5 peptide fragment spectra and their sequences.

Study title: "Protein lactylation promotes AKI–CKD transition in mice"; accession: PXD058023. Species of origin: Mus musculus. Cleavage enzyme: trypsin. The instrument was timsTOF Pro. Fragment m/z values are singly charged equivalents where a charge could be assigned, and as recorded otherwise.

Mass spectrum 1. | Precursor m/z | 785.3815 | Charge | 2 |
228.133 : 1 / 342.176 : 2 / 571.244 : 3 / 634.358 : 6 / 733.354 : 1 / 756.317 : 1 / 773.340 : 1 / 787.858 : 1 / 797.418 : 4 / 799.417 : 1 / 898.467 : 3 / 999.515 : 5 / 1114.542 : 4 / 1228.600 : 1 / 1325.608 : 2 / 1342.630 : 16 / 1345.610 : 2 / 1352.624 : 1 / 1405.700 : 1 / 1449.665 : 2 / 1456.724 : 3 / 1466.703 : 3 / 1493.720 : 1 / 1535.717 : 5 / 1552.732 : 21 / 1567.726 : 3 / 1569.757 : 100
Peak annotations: 1569.757 is prec | 1342.630 is y10 | 634.358 is y4 | 999.515 is y7 | 797.418 is y5 | 1114.542 is y8 | 898.467 is y6 | 571.244 is b5 | 1325.608 is y10-17 | 342.176 is b3 | 228.133 is b2 | 756.317 is b7-17 | 773.340 is b7
ID: NINNDTTYC(cam)IK(hib)K - probable
Formula: C66H108N18O24S

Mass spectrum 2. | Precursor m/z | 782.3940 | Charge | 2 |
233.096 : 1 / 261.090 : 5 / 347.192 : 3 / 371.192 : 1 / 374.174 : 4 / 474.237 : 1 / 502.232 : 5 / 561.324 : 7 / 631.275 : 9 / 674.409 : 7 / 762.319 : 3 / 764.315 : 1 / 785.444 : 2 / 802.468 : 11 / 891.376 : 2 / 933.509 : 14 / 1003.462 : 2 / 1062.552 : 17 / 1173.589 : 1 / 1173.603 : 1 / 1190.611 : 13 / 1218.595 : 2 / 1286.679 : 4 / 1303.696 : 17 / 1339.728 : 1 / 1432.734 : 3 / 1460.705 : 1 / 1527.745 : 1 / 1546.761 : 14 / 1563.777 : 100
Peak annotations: 1563.777 is prec | 1303.696 is y10 | 1062.552 is y8 | 933.509 is y7 | 1190.611 is y9 | 802.468 is y6 | 631.275 is b5 | 674.409 is y5 | 561.324 is y4 | 502.232 is b4 | 261.090 is b2 | 374.174 is b3 | 1286.679 is y10-17 | 762.319 is b6 | 347.192 is y3 | 1432.734 is y11 | 1003.462 is b8 | 785.444 is y6-17 | 233.096 is a2 | 1173.589 is y9-17 | 474.237 is a4 | 371.192 is ELQ internal
ID: MELQEMQLK(hib)EAK - probable
Formula: C66H114N16O23S2

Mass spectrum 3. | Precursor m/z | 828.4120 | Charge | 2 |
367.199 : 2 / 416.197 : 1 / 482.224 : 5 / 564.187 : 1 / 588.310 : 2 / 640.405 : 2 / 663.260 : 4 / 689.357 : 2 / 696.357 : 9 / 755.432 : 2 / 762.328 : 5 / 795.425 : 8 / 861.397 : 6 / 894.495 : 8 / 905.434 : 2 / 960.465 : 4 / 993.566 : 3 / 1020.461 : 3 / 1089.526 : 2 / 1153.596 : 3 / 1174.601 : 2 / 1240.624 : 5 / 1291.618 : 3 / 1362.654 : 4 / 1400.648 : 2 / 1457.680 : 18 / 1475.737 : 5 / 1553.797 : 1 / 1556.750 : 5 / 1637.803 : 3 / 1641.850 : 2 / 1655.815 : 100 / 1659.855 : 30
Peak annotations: 1655.815 is prec | 1457.680 is y12 | 696.357 is y5 | 795.425 is y6 | 894.495 is y7 | 861.397 is b8 | 762.328 is b7 | 1240.624 is y10 | 1556.750 is y13 | 482.224 is y4 | 960.465 is b9 | 663.260 is b6 | 1153.596 is y9 | 993.566 is y8 | 1400.648 is y11 | 367.199 is y3 | 1174.601 is b10 | 416.197 is b4
ID: VVGC(cam)SC(cam)VVVK(hib)DYGK - probable
Formula: C71H118N18O23S2

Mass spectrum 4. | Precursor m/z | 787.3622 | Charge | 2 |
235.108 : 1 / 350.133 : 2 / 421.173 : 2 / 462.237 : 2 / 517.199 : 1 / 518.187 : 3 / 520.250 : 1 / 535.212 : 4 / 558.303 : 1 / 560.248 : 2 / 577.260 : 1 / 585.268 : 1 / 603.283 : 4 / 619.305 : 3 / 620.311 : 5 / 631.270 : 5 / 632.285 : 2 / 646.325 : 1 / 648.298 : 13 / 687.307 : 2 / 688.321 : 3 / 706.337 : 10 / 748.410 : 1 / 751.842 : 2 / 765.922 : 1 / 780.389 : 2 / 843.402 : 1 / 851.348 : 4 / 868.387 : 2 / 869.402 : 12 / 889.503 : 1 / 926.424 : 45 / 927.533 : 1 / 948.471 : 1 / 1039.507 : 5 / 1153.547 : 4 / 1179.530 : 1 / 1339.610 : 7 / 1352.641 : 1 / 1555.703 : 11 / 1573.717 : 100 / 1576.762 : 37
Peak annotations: 1573.717 is prec | 926.424 is y7 | 648.298 is b6 | 869.402 is y6 | 706.337 is y5 | 1339.610 is y11 | 631.270 is b6-17 | 1039.507 is y8 | 851.348 is b8-17 | 1153.547 is y9 | 535.212 is b5 | 518.187 is b5-17 | 688.321 is y5-18 | 619.305 is y4 | 868.387 is b8 | 751.842 is y12(2+) | 350.133 is YGE internal | 687.307 is b7-18 | 421.173 is b4 | 235.108 is b2 | 517.199 is b5-18 | 520.250 is y8(2+)
ID: AYGENIGYSEK(lac)DR - probable
Formula: C67H100N18O26

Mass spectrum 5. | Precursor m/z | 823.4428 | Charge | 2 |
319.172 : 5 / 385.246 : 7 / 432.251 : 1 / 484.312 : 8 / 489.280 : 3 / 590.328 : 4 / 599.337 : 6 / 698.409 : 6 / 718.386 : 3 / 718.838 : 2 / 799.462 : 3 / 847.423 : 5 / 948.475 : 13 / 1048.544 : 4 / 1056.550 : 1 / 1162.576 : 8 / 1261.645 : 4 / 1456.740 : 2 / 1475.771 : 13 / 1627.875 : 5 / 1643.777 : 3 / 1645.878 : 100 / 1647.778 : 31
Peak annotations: 1645.878 is prec | 1475.771 is y13 | 948.475 is y9 | 1162.576 is y11 | 484.312 is b4 | 385.246 is b3 | 599.337 is b5 | 698.409 is b6 | 847.423 is y8 | 319.172 is y3 | 590.328 is y6 | 1261.645 is y12 | 799.462 is b7 | 489.280 is y5 | 718.386 is y7 | 1056.550 is b9 | 432.251 is y4
ID: VAK(hib)VDVTEQTGLSGR - probable
Formula: C69H120N20O26